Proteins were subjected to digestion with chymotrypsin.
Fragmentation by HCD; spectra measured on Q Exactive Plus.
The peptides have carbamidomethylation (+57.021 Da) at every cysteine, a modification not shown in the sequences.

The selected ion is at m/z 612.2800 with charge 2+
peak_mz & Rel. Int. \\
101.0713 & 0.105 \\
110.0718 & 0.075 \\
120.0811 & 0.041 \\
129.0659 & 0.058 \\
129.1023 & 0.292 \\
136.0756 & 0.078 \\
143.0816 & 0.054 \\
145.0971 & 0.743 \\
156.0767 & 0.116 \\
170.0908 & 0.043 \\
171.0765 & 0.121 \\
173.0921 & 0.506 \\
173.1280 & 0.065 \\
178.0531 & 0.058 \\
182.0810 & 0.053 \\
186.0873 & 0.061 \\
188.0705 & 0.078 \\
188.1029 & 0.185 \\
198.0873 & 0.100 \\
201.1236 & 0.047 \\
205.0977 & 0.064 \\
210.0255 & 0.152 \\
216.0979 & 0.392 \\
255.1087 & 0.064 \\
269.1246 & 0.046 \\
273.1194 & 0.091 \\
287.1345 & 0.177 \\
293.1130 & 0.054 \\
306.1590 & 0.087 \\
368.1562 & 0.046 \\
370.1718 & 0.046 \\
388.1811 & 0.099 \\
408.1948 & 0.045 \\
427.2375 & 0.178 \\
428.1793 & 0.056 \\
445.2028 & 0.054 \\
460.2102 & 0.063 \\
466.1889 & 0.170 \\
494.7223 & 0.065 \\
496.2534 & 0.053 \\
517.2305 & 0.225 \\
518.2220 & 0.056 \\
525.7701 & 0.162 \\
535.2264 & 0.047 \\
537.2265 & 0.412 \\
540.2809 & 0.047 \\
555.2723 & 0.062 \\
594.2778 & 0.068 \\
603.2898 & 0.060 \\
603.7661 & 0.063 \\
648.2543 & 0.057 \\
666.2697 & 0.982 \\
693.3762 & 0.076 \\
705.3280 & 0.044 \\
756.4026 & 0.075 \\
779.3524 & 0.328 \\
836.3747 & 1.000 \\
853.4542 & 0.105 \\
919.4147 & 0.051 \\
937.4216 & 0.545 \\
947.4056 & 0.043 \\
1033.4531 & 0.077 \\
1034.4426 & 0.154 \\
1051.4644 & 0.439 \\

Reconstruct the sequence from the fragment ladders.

Neutral mass 1222.545 Da (precursor m/z 612.2800, 2+).

Reading the y ions from the C-terminus, with water plus a proton (19.018) as the start:
y2 306.1590: +287.1412 = a gap that could be M + R, or T + W
y3 466.1889: +160.0299 = C(+57.02)
y4 537.2265: +71.0376 = A
y5 666.2697: +129.0432 = E
y6 779.3524: +113.0827 = L/I
y7 836.3747: +57.0223 = G
y8 937.4216: +101.0469 = T
y9 1051.4644: +114.0428 = N
Spacing between the final y ion and MH+: 172.09 = a gap that could be A + T

b series (read from the N-terminus; start 1.007, a proton):
b2 173.0921: +172.0848 = a gap that could be A + T
b3 287.1345: +114.0424 = N
b4 388.1811: +101.0466 = T
b5 445.2028: +57.0217 = G

Sequence with mass gaps: [gap 172.0848]NTGLEAC[gap 287.1412]. L stands for leucine or isoleucine, which have the same mass.

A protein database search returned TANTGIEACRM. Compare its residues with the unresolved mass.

172.0848 = TA (calculated 172.085)
287.1412 = RM (calculated 287.142)
The whole peptide comes to 1222.543 Da, against 1222.545 measured.

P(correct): 99%
Ion assignments: 836.3747 y7 | 666.2697 y5 | 145.0971 a2 | 937.4216 y8 | 173.0921 b2 | 1051.4644 y9 | 537.2265 y4 | 216.0979 internal NT | 779.3524 y6 | 517.2305 y9-18^2+ | 188.1029 internal NT-28 | 287.1345 b3 | 466.1889 y3 | 1034.4426 y9-17 | 198.0873 internal NT-18 | 388.1811 b4 | 273.1194 internal NTG | 306.1590 y2 | 1033.4531 y9-18 | 255.1087 internal NTG-18 | 460.2102 y8-18^2+ | 603.7661 p-17^2+ | 186.0873 internal AN | 648.2543 y5-18 | 428.1793 b5-17 | 445.2028 b5 | 919.4147 y8-18 | 540.2809 b6-18 | 370.1718 b4-18 | 269.1246 b3-18